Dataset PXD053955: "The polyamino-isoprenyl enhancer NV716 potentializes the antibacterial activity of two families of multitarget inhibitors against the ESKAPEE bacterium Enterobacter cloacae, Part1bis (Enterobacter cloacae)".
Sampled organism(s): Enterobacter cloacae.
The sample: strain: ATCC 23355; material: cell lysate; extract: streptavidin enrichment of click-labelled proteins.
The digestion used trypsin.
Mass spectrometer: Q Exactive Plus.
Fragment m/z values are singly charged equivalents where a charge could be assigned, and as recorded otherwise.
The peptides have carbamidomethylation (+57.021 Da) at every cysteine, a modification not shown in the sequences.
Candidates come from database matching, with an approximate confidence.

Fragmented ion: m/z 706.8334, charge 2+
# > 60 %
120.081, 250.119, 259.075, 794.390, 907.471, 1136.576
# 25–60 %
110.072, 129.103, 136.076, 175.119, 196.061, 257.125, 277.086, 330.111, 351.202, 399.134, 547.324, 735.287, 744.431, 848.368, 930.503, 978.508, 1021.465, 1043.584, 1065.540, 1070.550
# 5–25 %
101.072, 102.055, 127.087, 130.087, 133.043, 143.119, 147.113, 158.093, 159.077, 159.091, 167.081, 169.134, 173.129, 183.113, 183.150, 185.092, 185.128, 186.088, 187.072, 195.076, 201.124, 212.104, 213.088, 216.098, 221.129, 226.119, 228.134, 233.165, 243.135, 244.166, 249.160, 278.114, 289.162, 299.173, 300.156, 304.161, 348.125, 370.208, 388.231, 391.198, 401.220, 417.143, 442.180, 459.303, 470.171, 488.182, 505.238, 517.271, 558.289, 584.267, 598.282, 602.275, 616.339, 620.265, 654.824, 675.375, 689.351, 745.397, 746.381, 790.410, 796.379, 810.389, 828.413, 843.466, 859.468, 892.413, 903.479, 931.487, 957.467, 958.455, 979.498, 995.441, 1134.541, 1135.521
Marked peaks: [(147.113, "y1"), (351.202, "y3"), (547.324, "y5"), (794.390, "y7"), (907.471, "y8"), (978.508, "y9"), (1065.540, "y10"), (1136.576, "y11"), (277.086, "b2"), (348.125, "b3"), (129.103, "y1-H2O"), (130.087, "y1-NH3"), (213.088, "b2-CH4SO"), (259.075, "b2-H2O"), (330.111, "b3-H2O"), (417.143, "b4-H2O"), (488.182, "b5-H2O"), (102.055, "a1"), (401.220, "internal-PVGF"), (120.081, "imm(F)"), (133.043, "imm(C(cam))")]
Proposed peptide: EM(ox)ASALSCPVGFK
Estimated probability: 0.99
Next best: n/a
Calculated monoisotopic mass: 1411.6476 Da
Explained intensity: 40%
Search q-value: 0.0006
Residues whose order the peaks leave open: E1-M2, S7-C8, P9-V10, G11-F12